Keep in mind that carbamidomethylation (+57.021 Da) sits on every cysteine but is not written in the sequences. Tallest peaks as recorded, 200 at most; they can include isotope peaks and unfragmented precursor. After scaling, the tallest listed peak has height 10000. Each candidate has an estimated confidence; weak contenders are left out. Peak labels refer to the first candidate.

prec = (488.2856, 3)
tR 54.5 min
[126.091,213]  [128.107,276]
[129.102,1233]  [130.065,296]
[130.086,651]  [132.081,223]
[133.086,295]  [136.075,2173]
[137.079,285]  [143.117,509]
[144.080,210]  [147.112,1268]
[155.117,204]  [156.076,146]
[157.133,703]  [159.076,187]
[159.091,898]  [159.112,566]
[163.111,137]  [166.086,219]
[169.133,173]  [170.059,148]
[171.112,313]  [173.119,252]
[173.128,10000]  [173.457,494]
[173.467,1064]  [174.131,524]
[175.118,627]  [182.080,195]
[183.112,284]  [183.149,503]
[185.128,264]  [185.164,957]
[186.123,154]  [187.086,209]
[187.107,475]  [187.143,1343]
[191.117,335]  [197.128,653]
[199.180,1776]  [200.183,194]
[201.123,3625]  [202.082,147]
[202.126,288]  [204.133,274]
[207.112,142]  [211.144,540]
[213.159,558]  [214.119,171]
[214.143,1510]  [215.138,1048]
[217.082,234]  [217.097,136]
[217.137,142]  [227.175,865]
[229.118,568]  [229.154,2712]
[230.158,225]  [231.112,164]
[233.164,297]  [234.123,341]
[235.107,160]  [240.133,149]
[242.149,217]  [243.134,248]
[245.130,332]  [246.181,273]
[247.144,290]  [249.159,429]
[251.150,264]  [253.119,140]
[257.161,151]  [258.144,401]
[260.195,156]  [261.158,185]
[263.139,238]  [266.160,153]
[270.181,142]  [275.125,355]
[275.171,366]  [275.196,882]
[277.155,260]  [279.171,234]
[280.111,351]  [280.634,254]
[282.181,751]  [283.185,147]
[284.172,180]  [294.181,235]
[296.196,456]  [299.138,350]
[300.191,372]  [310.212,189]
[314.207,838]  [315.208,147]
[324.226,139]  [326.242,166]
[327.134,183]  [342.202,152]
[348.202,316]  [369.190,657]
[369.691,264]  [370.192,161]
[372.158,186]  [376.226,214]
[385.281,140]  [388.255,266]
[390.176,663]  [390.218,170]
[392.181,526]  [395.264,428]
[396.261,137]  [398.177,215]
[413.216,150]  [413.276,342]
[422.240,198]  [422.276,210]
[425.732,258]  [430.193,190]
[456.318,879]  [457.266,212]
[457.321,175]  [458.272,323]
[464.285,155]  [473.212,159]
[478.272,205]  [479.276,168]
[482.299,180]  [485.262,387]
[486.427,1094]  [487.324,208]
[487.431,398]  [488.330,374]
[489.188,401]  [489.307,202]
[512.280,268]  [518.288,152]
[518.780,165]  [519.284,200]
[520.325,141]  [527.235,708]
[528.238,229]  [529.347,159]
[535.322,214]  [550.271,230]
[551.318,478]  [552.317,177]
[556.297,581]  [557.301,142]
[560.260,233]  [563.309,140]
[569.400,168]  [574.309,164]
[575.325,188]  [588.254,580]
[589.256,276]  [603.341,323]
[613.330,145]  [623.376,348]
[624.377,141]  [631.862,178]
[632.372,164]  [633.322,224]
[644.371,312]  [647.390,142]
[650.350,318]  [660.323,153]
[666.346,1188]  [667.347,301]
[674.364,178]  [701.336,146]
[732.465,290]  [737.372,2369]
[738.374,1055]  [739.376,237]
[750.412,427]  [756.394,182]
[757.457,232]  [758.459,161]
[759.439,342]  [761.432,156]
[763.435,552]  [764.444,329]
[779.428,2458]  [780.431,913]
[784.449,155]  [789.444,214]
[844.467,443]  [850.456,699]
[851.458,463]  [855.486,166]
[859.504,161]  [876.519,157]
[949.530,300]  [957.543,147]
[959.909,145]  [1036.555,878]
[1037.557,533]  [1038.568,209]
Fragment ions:
- 182.080: y1
- 253.119: y2
- 390.176: y3
- 527.235: y4
- 737.372: y6
- 369.190: y6^2
- 850.456: y7
- 425.732: y7^2
- 949.530: y8
- 631.862: y11^2
- 201.123: b2
- 300.191: b3
- 413.276: b4
- 235.107: y2-H2O
- 183.112: b2-H2O
- 282.181: b3-H2O
- 395.264: b4-H2O
- 173.128: a2
- 385.281: a4
- 296.196: internal-VLT-H2O
- 310.212: internal-VLP
- 314.207: internal-VLT
- 324.226: internal-LPI
- 348.202: internal-PIH
- 485.262: internal-PIHH
- 556.297: internal-PIHHA
- 136.075: Y immonium
- 137.079: Y immonium 13C
- 174.131: a2 13C
- 202.126: b2 13C
- 283.185: b3-H2O 13C
- 315.208: internal-VLT 13C
- 369.691: y6^2 13C
- 370.192: y6^2 13C2
- 528.238: y4 13C
- 557.301: internal-PIHHA 13C
- 738.374: y6 13C
- 739.376: y6 13C2
- 851.458: y7 13C
Assignment: TVVLTVLPIHHAY
Confidence: secure
Modified residues: none
Calculated mass: 1461.8344 Da
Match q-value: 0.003

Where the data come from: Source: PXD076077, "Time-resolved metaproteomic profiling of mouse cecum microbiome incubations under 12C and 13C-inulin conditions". The digestion used trypsin. Setup: Orbitrap Fusion, HCD.